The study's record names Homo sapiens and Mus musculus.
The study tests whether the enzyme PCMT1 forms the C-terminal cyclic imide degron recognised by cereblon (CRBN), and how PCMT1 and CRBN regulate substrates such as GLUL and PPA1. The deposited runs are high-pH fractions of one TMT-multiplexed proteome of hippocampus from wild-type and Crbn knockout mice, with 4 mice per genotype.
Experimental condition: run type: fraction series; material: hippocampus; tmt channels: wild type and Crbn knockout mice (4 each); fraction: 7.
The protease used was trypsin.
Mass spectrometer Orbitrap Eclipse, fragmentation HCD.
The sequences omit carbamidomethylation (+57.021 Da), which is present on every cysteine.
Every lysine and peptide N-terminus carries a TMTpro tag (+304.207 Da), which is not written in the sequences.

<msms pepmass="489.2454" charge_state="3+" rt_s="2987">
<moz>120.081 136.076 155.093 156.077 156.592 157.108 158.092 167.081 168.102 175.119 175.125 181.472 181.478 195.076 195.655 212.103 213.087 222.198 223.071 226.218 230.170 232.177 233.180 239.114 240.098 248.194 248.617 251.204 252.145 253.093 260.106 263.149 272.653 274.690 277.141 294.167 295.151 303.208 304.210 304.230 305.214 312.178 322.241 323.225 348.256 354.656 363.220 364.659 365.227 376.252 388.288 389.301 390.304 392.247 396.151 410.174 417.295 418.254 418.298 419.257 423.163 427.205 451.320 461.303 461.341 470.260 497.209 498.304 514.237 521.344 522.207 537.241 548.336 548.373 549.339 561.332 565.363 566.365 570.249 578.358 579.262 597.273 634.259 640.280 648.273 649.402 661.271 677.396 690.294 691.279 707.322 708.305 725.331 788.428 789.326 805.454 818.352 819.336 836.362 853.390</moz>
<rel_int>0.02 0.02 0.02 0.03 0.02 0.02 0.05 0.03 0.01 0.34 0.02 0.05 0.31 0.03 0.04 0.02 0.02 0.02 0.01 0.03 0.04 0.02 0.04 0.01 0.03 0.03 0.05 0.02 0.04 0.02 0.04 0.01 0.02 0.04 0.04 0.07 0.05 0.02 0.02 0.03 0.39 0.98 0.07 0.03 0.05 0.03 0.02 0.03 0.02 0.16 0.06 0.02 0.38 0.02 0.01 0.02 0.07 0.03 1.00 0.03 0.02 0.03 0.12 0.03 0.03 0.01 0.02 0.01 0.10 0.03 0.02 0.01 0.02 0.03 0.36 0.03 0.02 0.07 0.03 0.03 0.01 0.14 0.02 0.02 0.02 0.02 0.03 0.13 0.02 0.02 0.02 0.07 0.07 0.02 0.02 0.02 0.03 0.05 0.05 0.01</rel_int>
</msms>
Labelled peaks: 156.592 y2(2+), 157.108 y1-H2O, 158.092 y1-NH3, 175.119 y1, 248.617 y4-H2O(2+), 253.093 internal DH, 260.106 internal MQ, 294.167 y2-H2O, 295.151 y2-NH3, 305.214 cleaved tag, 312.178 y2, 390.304 a1, 410.174 y3-NH3, 418.298 b1, 427.205 y3, 497.209 y4-NH3, 514.237 y4, 521.344 a2, 549.339 b2, 597.273 y5-CH4SO, 649.402 a3, 661.271 y5, 677.396 b3, 725.331 y6-CH4SO, 788.428 b4-NH3, 789.326 y6, 805.454 b4, 853.390 y7-CH4SO
Likeliest peptide: IMQQM[Oxidation]SDHR (0.99)
Chemical formula: C53[13C]7H101N17[15N]2O19S2
Calculated monoisotopic mass: 1464.7138 Da
Precursor error: +0.4 ppm
Cleavages seen: 8 of 8
Stretches of unproven order: none